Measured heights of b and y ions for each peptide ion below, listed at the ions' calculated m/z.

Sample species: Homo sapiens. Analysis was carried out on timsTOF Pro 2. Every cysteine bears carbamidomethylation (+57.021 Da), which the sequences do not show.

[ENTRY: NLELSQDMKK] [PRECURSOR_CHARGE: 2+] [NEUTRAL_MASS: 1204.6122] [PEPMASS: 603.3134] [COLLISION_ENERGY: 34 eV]
228.134 | 25% (b2)
357.177 | 16% (b3)
406.248 | 12% (y3)
521.275 | 100% (y4)
557.293 | 30% (b5)
649.334 | 16% (y5)
736.366 | 75% (y6)
849.450 | 39% (y7)
978.492 | 65% (y8)
1059.514 | 16% (b9)
1091.577 | 27% (y9)

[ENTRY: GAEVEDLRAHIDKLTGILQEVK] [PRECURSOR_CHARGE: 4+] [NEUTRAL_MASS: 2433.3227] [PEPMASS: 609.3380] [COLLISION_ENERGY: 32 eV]
258.108 | 100% (b3)
564.853 | 17% (y10 2+)
616.366 | 44% (y5)
786.472 | 83% (y7)
887.520 | 47% (y8)
1000.604 | 46% (y9)
1564.906 | 49% (y14)

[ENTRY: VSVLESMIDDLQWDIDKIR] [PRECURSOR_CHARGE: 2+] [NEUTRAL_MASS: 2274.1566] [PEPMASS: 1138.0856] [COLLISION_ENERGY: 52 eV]
286.176 | 55% (b3)
288.203 | 15% (y2)
399.260 | 31% (b4)
531.325 | 38% (y4)
615.335 | 14% (b6)
644.409 | 31% (y5)
746.375 | 59% (b7)
759.436 | 100% (y6)
859.459 | 77% (b8)
945.515 | 38% (y7)
974.486 | 37% (b9)
1073.574 | 18% (y8)
1186.658 | 15% (y9)
1202.597 | 18% (b11)
1301.685 | 80% (y10)
1416.712 | 35% (y11)

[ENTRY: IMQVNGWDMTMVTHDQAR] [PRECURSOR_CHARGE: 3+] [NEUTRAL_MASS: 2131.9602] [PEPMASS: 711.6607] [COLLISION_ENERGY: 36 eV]
245.132 | 38% (b2)
246.156 | 12% (y2)
313.654 | 9% (y5 2+)
364.178 | 5% (y6 2+)
373.190 | 100% (b3)
374.215 | 39% (y3)
413.712 | 25% (y7 2+)
472.259 | 22% (b4)
479.232 | 27% (y8 2+)
489.242 | 39% (y4)
529.756 | 13% (y9 2+)
586.302 | 16% (b5)
595.276 | 31% (y10 2+)
626.300 | 45% (y5)
652.790 | 16% (y11 2+)
727.348 | 62% (y6)
745.829 | 16% (y12 2+)
774.340 | 33% (y13 2+)
826.417 | 29% (y7)
831.362 | 10% (y14 2+)
880.896 | 30% (y15 2+)
944.925 | 6% (y16 2+)
957.457 | 37% (y8)
1010.445 | 34% (y17 2+)
1058.505 | 36% (y9)
1189.545 | 18% (y10)
1304.572 | 37% (y11)
1490.651 | 10% (y12)

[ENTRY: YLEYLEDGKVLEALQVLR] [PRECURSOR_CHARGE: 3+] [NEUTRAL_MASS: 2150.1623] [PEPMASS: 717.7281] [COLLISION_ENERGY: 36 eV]
277.155 | 51% (b2)
406.197 | 100% (b3)
515.330 | 44% (y4)
556.269 | 7% (b9 2+)
569.261 | 33% (b4)
584.874 | 50% (y10 2+)
613.385 | 24% (y11 2+)
628.414 | 48% (y5)
670.898 | 62% (y12 2+)
699.451 | 18% (y6)
735.420 | 37% (y13 2+)
791.962 | 57% (y14 2+)
828.494 | 26% (y7)
873.493 | 29% (y15 2+)
882.956 | 22% (b15 2+)
926.414 | 29% (b7)
938.015 | 43% (y16 2+)
941.578 | 17% (y8)
994.557 | 18% (y17 2+)
1040.646 | 41% (y9)
1111.531 | 43% (b9)
1168.741 | 29% (y10)
1210.599 | 10% (b10)
1225.763 | 7% (y11)
1340.790 | 8% (y12)
1469.832 | 8% (y13)

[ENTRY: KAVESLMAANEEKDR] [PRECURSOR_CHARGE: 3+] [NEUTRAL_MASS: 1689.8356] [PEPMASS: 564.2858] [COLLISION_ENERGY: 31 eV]
299.208 | 27% (b3)
418.241 | 14% (y3)
428.250 | 40% (b4)
466.725 | 17% (y8 2+)
515.282 | 37% (b5)
532.245 | 100% (y9 2+)
547.283 | 25% (y4)
628.366 | 9% (b6)
632.304 | 34% (y11 2+)
676.326 | 26% (y5)
696.825 | 49% (y12 2+)
759.407 | 43% (b7)
790.369 | 37% (y6)
830.444 | 14% (b8)
861.406 | 18% (y7)
932.443 | 30% (y8)
1063.484 | 26% (y9)
1176.568 | 19% (y10)

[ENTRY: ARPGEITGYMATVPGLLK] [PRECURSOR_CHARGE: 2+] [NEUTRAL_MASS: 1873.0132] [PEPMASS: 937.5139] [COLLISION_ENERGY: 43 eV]
260.197 | 39% (y2)
527.355 | 16% (y5)
626.424 | 18% (y6)
1248.604 | 64% (b12)
1347.673 | 100% (b13)

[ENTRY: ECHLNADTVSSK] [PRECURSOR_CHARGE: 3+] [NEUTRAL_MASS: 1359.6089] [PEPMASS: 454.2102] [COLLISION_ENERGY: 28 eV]
234.145 | 82% (y2)
321.177 | 57% (y3)
411.204 | 30% (y8 2+)
420.245 | 47% (y4)
427.139 | 100% (b3)
521.293 | 32% (y5)
540.224 | 64% (b4)
636.320 | 24% (y6)
654.266 | 47% (b5)
821.400 | 10% (y8)
840.331 | 48% (b7)
934.484 | 36% (y9)

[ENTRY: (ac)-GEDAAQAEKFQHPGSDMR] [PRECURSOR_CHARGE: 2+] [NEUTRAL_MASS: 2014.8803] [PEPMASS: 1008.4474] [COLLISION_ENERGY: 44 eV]
306.159 | 100% (y2)
344.109 | 71% (b3)
415.146 | 55% (b4)
486.183 | 62% (b5)
662.293 | 79% (y6)
685.279 | 99% (b7)
799.352 | 33% (y7)
927.410 | 43% (y8)
1074.479 | 26% (y9)
1089.485 | 13% (b10)
1202.573 | 13% (y10)
1217.543 | 40% (b11)
1331.616 | 12% (y11)
1402.653 | 13% (y12)

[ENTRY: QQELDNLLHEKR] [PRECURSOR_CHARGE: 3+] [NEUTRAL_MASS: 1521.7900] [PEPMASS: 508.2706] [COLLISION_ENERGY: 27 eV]
285.161 | 64% (y4 2+)
303.214 | 75% (y2)
386.167 | 92% (b3)
398.245 | 54% (y6 2+)
432.257 | 11% (y3)
455.267 | 63% (y7 2+)
512.780 | 100% (y8 2+)
569.315 | 91% (y4)
569.322 | 45% (y9 2+)
682.399 | 60% (y5)
795.484 | 32% (y6)
909.526 | 37% (y7)

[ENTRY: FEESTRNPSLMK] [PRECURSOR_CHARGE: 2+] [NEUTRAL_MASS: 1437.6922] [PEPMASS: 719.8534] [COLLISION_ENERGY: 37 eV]
277.118 | 64% (b2)
278.153 | 100% (y2)
391.237 | 83% (y3)
406.161 | 96% (b3)
575.322 | 53% (y5)
689.365 | 68% (y6)
750.342 | 74% (b6)
864.385 | 70% (b7)
946.514 | 21% (y8)
1033.546 | 72% (y9)
1048.469 | 19% (b9)
1161.553 | 89% (b10)
1162.589 | 98% (y10)
1291.631 | 49% (y11)
1292.594 | 19% (b11)

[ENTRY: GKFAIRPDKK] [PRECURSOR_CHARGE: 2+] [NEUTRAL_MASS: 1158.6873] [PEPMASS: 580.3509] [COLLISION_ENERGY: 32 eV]
404.229 | 100% (b4)
487.287 | 54% (y4)
885.494 | 43% (b8)
974.578 | 18% (y8)
1013.589 | 94% (b9)